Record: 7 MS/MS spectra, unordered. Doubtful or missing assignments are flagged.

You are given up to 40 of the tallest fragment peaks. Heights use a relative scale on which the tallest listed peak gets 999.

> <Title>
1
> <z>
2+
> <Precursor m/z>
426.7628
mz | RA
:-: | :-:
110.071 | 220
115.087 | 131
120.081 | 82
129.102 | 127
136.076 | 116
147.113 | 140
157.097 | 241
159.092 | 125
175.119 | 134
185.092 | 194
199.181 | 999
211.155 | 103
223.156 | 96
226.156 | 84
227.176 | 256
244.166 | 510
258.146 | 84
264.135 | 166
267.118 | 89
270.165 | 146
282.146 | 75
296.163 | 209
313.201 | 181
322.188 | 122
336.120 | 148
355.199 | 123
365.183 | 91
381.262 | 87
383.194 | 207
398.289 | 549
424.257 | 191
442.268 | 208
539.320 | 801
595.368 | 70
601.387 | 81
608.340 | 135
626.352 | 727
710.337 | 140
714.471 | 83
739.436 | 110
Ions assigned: y1 147.113, y2 244.166, y4 442.268, y5 539.320, y5(2+) 270.165, y6 626.352, y7 739.436, b2 227.176, y1-18 129.102, y2-18 226.156, y4-18 424.257, y6-18 608.340, a2 199.181, int. SP-28 157.097, int. SP 185.092, int. SPP-18 264.135, int. SPP 282.146, int. PPT 296.163, int. SPPT 383.194
Likeliest peptide: LLSPPTPK
Certainty: confident, 99%
Calculated monoisotopic mass: 851.5117 Da
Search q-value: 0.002
Residues the ladder does not order: P5-T6

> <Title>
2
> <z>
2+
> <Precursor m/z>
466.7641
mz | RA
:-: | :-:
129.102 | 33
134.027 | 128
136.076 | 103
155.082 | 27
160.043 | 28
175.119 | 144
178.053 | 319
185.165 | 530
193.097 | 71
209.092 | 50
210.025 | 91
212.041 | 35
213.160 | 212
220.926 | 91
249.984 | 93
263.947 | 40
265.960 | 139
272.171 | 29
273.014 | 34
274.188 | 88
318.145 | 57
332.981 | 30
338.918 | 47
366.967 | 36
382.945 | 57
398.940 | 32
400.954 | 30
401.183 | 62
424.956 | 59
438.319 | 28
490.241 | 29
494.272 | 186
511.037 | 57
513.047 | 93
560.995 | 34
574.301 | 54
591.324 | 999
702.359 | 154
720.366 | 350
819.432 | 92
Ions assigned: y1 175.119, y2 274.188, y4 494.272, y5 591.324, y6 720.366, y7 819.432, b2 213.160, y5-17 574.301, y6-18 702.359, a2 185.165, int. PG 155.082, int. PGY 318.145, immonium Y 136.076
Likeliest peptide: LVEPGYVR
Certainty: confident, 99%
Calculated monoisotopic mass: 931.5127 Da
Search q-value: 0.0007
Residues the ladder does not order: G5-Y6

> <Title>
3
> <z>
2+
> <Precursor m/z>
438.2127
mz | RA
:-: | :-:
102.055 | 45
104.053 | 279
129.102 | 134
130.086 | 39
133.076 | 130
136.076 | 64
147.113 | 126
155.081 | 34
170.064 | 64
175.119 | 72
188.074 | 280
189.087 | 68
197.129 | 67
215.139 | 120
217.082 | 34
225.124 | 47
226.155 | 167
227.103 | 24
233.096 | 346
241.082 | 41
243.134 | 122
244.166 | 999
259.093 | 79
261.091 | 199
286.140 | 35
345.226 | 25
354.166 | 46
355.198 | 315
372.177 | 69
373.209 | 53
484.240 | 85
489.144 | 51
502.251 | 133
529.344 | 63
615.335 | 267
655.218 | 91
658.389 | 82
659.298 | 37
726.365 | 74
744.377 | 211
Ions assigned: y1 147.113, y2 244.166, y3 373.209, y4 502.251, y5 615.335, y6 744.377, b2 261.091, y1-18 129.102, y1-17 130.086, y2-18 226.155, y3-18 355.198, y4-18 484.240, y6-18 726.365, a2 233.096, int. EI-28 215.139, int. EI-18 225.124, int. EP 227.103, int. EE-18 241.082, int. EI 243.134, int. EE 259.093, int. EIE-18 354.166, int. EIE 372.177, immonium E 102.055, immonium M 104.053
Likeliest peptide: MEIEEPK
Certainty: confident, 99%
Calculated monoisotopic mass: 874.4106 Da
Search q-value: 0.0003
Residues the ladder does not order: none

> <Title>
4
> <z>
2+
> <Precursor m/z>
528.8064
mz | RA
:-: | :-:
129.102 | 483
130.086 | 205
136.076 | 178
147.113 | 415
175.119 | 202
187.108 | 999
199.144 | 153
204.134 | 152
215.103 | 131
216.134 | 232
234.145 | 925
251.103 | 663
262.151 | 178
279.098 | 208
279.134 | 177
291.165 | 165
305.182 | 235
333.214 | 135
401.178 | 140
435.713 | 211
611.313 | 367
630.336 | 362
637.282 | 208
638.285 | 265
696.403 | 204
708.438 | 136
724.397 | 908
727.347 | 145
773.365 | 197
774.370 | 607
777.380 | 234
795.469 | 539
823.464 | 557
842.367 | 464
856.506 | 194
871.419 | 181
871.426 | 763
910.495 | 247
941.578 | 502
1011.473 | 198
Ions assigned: y1 147.113, y2 234.145, y3 333.214, y8 941.578, b3 401.178, b5 611.313, b6 724.397, b7 823.464, b8 910.495, y1-18 129.102, y1-17 130.086, y2-18 216.134, a6 696.403, a7 795.469
Likeliest peptide: DERPILVSK
Certainty: confident, 99%
Calculated monoisotopic mass: 1055.5975 Da
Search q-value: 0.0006
Residues the ladder does not order: E2-R3, P4-I5

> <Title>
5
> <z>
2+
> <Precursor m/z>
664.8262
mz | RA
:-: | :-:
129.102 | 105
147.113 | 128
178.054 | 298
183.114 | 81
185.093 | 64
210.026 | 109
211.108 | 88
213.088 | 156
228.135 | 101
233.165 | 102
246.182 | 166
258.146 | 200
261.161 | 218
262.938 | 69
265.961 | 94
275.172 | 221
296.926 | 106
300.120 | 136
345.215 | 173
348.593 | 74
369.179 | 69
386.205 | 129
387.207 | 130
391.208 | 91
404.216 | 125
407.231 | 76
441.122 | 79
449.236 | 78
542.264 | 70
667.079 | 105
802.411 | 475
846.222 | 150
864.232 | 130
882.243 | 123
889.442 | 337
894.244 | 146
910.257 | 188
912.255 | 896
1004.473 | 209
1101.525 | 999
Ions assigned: y1 147.113, y2 275.172, y4 449.236, y7 802.411, y8 889.442, y9 1004.473, y10 1101.525, b2 228.135, y1-18 129.102, y2-17 258.146, y10-18(2+) 542.264, b2-17 211.108, int. PDS 300.120
Likeliest peptide: LNPDSPQQSSQK
Certainty: confident, 99%
Calculated monoisotopic mass: 1327.6368 Da
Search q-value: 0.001
Residues the ladder does not order: L1-N2, P6-Q8

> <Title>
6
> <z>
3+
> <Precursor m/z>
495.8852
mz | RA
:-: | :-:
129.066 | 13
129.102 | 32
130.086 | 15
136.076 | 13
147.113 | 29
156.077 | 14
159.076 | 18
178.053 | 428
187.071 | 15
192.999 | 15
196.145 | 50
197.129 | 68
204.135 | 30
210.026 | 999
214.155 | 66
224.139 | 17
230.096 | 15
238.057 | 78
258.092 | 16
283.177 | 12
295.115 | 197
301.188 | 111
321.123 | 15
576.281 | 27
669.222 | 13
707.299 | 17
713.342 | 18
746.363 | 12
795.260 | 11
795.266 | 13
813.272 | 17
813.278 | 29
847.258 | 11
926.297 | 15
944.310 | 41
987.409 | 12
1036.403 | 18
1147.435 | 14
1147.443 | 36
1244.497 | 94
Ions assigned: y1 147.113, y2 204.135, y3 301.188, y6 576.281, y7 713.342, y9 987.409, y10 1147.443, y11 1244.497, y1-18 129.102, y1-17 130.086, y3-18 283.177, b2-18 224.139, b9-18 1036.403, a2 214.155
Likeliest peptide: QLPC(cam)NC(cam)HGSMPGK
Certainty: confident, 99%
Calculated monoisotopic mass: 1484.6323 Da
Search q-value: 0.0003
Residues the ladder does not order: Q1-L2, N5-C6, G8-M10

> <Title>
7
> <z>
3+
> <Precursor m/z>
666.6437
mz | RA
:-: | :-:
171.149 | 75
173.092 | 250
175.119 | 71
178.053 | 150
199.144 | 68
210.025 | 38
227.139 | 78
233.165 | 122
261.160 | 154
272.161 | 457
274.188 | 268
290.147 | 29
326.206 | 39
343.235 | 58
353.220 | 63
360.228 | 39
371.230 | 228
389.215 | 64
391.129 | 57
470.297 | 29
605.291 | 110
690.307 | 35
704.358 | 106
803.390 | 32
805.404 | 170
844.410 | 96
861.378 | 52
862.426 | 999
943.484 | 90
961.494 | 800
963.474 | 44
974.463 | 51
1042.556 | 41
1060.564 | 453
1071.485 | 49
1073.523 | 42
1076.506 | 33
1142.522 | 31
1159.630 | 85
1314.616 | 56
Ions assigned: y1 175.119, y2 290.147, y11 1071.485, y12 1142.522
Likeliest peptide: DPSAAVSDLAGGAAHTESADR
Certainty: tentative, 60%

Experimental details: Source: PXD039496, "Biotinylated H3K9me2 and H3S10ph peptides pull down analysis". Sample species: Mus musculus. Mouse spermatogonial stem cells were differentiated in vitro for 48 h by co-culture with testicular somatic cells, and lysates were used for pull-down with biotinylated histone H3 peptides. Unmodified H3, H3K9me2 and H3S10ph peptide baits (three replicates each) were compared to identify modification-specific binding proteins. Digestion of the proteins employed trypsin. The mass spectrometer used for acquisition was Orbitrap Fusion Lumos. Charge deconvolution was applied to those fragments whose charge was readable.